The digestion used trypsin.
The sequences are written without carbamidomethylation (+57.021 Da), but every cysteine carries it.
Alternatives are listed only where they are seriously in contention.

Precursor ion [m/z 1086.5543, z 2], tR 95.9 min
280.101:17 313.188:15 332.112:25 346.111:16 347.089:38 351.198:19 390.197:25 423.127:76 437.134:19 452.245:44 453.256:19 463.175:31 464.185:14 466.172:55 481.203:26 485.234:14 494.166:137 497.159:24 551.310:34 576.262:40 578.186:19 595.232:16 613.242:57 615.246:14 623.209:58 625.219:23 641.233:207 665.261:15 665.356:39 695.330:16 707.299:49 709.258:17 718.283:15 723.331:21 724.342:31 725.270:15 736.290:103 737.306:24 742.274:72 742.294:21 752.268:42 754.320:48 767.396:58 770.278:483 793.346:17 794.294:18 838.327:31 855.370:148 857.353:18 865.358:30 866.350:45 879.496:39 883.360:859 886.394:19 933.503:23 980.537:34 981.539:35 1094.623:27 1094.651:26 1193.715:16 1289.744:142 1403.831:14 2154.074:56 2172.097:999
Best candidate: FCDAFEIPVLTLTNVTGFK
Assignment confidence: 99%
Not ruled out: -
Elemental formula: C101H154N22O29S
Theoretical neutral mass: 2171.0973 Da
Precursor error: -1.5 ppm
Precursor neutral mass: 2171.094 Da
Order taken from the database: F1-D3, P8-L10, L12-T13, G17-K19
What each peak is: {"351.198": "y3", "452.245": "y4", "551.310": "y5", "665.356": "y6", "879.496": "y8", "980.537": "y9", "1289.744": "y12", "423.127": "b3", "494.166": "b4", "641.233": "b5", "770.278": "b6", "883.360": "b7", "752.268": "b6-H2O", "865.358": "b7-H2O", "466.172": "a4", "613.242": "a5", "742.274": "a6", "2172.097": "precursor", "390.197": "internal FEI", "463.175": "internal DAFE", "981.539": "y9 isotope"}